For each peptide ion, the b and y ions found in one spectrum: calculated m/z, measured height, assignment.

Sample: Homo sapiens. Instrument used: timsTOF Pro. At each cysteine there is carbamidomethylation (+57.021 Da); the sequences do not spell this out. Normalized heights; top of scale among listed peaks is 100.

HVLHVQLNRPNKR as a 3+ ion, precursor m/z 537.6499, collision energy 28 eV
* <209.132, 6> [y3++]
* <237.135, 4> [b2+]
* <244.142, 6> [b4++]
* <303.214, 2> [y2+]
* <350.219, 10> [b3+]
* <357.706, 6> [b6++]
* <417.257, 5> [y3+]
* <449.272, 8> [y7++]
* <487.278, 6> [b4+]
* <513.302, 8> [y8++]
* <514.310, 8> [y4+]
* <549.320, 5> [b9++]
* <562.836, 18> [y9++]
* <586.346, 9> [b5+]
* <631.365, 24> [y10++]
* <670.411, 3> [y5+]
* <687.907, 100> [y11++]
* <714.405, 2> [b6+]
* <718.915, 4> [b12++]
* <737.442, 28> [y12++]
* <1124.665, 2> [y9+]
* <1261.724, 3> [y10+]

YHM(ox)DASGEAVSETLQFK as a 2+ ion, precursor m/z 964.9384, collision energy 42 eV
* <301.130, 92> [b2+]
* <535.324, 57> [y4+]
* <634.229, 87> [b5+]
* <636.372, 100> [y5+]
* <852.446, 20> [y7+]
* <978.362, 38> [b9+]
* <1077.431, 62> [b10+]
* <1208.616, 52> [y11+]
* <1295.648, 52> [y12+]

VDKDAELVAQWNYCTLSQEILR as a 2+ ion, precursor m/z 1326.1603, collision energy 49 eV
* <288.203, 52> [y2+]
* <458.225, 55> [b4+]
* <658.304, 84> [b6+]
* <745.420, 100> [y6+]
* <771.388, 35> [b7+]
* <870.457, 26> [b8+]
* <941.494, 35> [b9+]
* <1119.583, 10> [y9+]
* <1255.632, 38> [b11+]

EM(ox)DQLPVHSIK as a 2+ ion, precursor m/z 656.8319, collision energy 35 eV
* <277.085, 13> [b2+]
* <347.229, 57> [y3+]
* <392.112, 44> [b3+]
* <484.288, 32> [y4+]
* <520.171, 26> [b4+]
* <583.356, 17> [y5+]
* <633.255, 21> [b5+]
* <680.409, 100> [y6+]
* <793.493, 47> [y7+]
* <921.552, 41> [y8+]
* <1036.579, 23> [y9+]

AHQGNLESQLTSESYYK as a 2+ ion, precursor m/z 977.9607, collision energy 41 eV
* <209.103, 92> [b2+]
* <337.162, 82> [b3+]
* <394.183, 98> [b4+]
* <473.239, 46> [y3+]
* <508.226, 100> [b5+]
* <560.271, 53> [y4+]
* <621.310, 75> [b6+]
* <689.314, 96> [y5+]
* <750.353, 47> [b7+]
* <776.346, 28> [y6+]
* <837.385, 47> [b8+]
* <877.394, 42> [y7+]
* <965.444, 43> [b9+]
* <990.478, 45> [y8+]
* <1078.528, 47> [b10+]
* <1118.536, 33> [y9+]
* <1179.575, 46> [b11+]
* <1205.568, 45> [y10+]
* <1334.611, 35> [y11+]
* <1447.695, 24> [y12+]

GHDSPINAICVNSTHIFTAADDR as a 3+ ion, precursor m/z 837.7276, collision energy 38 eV
* <290.146, 44> [y2+]
* <310.115, 52> [b3+]
* <397.147, 32> [b4+]
* <547.247, 58> [y5+]
* <607.283, 54> [b6+]
* <648.295, 57> [y6+]
* <674.318, 90> [y12++]
* <721.326, 31> [b7+]
* <792.363, 32> [b8+]
* <795.363, 100> [y7+]
* <858.910, 31> [b16++]
* <860.410, 42> [y15++]
* <895.928, 56> [y16++]
* <908.447, 9> [y8+]
* <952.950, 46> [y17++]
* <1045.506, 11> [y9+]
* <1058.018, 18> [y19++]
* <1101.534, 45> [y20++]
* <1146.554, 41> [y10+]
* <1159.047, 39> [y21++]
* <1164.547, 28> [b11+]
* <1347.629, 46> [y12+]
* <1466.669, 10> [b14+]

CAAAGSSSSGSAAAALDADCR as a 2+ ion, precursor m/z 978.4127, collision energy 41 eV
* <303.112, 28> [b3+]
* <335.150, 43> [y2+]
* <374.149, 68> [b4+]
* <450.177, 100> [y3+]
* <518.203, 33> [b6+]
* <521.214, 34> [y4+]
* <605.235, 48> [b7+]
* <636.241, 18> [y5+]
* <749.325, 21> [y6+]
* <820.362, 26> [y7+]
* <836.320, 33> [b10+]
* <891.399, 25> [y8+]
* <923.352, 54> [b11+]
* <962.436, 30> [y9+]
* <994.389, 42> [b12+]
* <1033.473, 37> [y10+]
* <1065.427, 18> [b13+]
* <1136.464, 19> [b14+]
* <1177.527, 23> [y12+]
* <1264.559, 34> [y13+]
* <1351.591, 18> [y14+]
* <1438.623, 36> [y15+]
* <1525.655, 33> [y16+]